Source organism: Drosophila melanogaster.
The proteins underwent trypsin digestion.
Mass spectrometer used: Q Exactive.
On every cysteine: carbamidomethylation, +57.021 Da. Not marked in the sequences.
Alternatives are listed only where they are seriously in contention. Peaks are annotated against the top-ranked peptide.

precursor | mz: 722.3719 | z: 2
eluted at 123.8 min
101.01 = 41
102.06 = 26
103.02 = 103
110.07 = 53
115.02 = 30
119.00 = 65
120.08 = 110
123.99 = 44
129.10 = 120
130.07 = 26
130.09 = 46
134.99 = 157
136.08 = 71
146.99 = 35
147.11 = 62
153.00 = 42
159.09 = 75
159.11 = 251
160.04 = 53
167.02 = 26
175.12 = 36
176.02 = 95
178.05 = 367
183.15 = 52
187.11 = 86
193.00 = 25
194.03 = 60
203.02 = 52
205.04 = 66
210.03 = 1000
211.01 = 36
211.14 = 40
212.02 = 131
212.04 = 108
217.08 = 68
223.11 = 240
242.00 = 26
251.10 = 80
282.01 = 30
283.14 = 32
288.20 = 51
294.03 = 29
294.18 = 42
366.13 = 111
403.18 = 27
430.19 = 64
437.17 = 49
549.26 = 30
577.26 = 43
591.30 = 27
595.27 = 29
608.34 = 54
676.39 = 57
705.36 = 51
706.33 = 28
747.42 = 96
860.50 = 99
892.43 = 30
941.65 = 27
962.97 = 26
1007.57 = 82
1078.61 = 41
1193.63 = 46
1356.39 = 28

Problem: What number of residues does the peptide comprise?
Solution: It has 13 residues.

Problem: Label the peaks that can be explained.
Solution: y1 +K = 147.11 | y6 = 676.39 | y7 +A = 747.42 | y8 +L = 860.50 | y9 +F = 1007.57 | y10 +A = 1078.61 | y11 +D = 1193.63 | b2 +SY = 251.10 | b3 +D = 366.13 | b4 +A = 437.17 | y1-H2O = 129.10 | y1-NH3 = 130.09 | a2 = 223.11 | imm(E) = 102.06 | imm(F) = 120.08 | imm(Y) = 136.08

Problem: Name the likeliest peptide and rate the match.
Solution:
  SYDAFLASESLIK | 99%

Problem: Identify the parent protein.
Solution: Large ribosomal subunit protein uL1 (RpL10Ab, Q9VTP4), residues 106 to 118.

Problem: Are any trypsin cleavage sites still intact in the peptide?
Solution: No site was missed.

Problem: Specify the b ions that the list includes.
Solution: b2, b3 and b4.